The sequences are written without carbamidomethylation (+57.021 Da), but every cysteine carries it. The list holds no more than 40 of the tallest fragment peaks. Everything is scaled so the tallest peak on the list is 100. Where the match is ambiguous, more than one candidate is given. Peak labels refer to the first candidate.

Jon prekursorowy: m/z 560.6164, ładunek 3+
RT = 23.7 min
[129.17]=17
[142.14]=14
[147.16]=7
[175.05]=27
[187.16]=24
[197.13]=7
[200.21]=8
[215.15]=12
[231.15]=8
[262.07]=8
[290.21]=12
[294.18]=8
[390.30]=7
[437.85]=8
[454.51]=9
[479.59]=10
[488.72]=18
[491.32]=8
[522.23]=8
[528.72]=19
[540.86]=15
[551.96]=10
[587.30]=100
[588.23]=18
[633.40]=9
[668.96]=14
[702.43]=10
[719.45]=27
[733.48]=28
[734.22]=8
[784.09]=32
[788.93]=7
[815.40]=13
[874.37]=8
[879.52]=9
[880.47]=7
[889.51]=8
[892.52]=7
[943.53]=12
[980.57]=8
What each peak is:
* 175.05 = y1+ +R
* 290.21 = y2+ +D
* 587.30 = y5+ +PAE
* 294.18 = y5++
* 702.43 = y6+ +D
* 815.40 = y7+ +L
* 943.53 = y8+ +K
* 540.86 = y9++ +H
* 633.40 = y11++ +NA
* 668.96 = y12++ +A
* 733.48 = y13++ +E
* 784.09 = y14++ +T
* 215.15 = b2+ +LT
* 197.13 = b2-H2O+
* 187.16 = a2+
* 588.23 = y5+ iso1
Possible identities:
1. LTEANAHKLDPAEDR: very strong, 99%
Chemical formula: C70H114N22O26 | Calculated mass: 1678.8275 Da | Mass error: -0.1 ppm | Bonds covered: 11 of 14 | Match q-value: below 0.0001 | Organism: Mycolicibacterium smegmatis | Neutral mass: 1678.827 Da | Order taken from the database: N5-A6, P11-E13

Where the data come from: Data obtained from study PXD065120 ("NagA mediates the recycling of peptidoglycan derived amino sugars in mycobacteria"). Material from Mycolicibacterium smegmatis was analysed. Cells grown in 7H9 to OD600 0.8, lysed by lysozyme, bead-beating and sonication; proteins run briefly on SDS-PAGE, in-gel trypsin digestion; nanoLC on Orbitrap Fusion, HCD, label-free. Experimental condition: material: whole cells; medium: Middlebrook 7H9; time: mid-exponential phase (OD600 0.8); genotype: nagA deletion mutant. The proteins had been digested by trypsin. Mass spectrometer used: Orbitrap Fusion. Low-resolution MS/MS; allow 0.5 m/z on fragment masses.